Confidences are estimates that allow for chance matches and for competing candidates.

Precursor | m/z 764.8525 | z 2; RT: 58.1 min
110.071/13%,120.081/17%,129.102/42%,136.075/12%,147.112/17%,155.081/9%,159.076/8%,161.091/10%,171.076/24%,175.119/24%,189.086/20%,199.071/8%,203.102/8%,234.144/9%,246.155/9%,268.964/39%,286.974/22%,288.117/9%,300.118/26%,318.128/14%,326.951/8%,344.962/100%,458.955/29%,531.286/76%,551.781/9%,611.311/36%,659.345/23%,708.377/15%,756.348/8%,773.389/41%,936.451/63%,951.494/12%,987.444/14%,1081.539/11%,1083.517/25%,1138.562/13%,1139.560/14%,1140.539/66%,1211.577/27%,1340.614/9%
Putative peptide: TSEAGFYNQPTSAR, probability 99%
Formula: C65H97N19O24
Error: -3.2 ppm
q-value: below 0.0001
Observed mass: 1527.690 Da
Stretches of unproven order: T1-S2, P10-S12
Peak annotations: 120.081 (F immonium), 136.075 (Y immonium), 159.076 (internal SA), 161.091 (a(2)), 171.076 (b(2)-H2O), 175.119 (y(1)), 189.086 (b(2)), 246.155 (y(2)), 288.117 (internal SEA), 300.118 (b(3)-H2O), 318.128 (b(3)), 531.286 (y(5)), 659.345 (y(6)), 773.389 (y(7)), 936.451 (y(8)), 1083.517 (y(9)), 1140.539 (y(10)), 1211.577 (y(11)), 1340.614 (y(12))

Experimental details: The study's record names Macaca mulatta and Rattus norvegicus. Sample details: material: dorsolateral prefrontal cortex; time: 25.3 years of age; age group: aged; extract: heat-stable fraction, total lysate (unenriched). Protease: trypsin. Data were collected on Q Exactive.